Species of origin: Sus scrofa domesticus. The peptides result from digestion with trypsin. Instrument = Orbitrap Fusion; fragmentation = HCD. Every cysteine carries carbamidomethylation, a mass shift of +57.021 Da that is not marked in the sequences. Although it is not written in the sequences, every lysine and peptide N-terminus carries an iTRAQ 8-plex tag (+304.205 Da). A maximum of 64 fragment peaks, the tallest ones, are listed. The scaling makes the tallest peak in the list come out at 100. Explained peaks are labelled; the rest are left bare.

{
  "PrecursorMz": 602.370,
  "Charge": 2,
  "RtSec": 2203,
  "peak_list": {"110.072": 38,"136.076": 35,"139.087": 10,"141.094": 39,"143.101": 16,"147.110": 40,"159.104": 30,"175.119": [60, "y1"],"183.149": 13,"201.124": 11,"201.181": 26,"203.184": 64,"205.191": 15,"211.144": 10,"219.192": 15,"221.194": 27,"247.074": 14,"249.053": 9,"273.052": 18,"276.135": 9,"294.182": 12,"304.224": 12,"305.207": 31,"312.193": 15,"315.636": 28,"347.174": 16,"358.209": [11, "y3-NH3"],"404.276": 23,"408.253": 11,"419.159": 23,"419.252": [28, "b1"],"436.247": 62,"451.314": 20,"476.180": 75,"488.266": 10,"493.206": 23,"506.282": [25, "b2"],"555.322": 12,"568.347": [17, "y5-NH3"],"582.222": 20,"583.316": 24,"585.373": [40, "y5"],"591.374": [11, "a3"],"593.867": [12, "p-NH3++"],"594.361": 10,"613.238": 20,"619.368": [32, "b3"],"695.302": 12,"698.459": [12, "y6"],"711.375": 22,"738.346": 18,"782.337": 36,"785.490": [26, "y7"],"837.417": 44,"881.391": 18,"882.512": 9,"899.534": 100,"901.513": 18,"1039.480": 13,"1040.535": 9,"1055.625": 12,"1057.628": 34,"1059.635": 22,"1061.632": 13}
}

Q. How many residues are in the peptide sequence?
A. Number of residues: 8.

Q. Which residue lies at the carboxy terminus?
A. Arginine, written R.

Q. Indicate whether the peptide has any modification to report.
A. Nope.

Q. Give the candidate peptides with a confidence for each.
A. NSLPITVR [secure, 98%]

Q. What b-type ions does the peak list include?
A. b1, b2 and b3.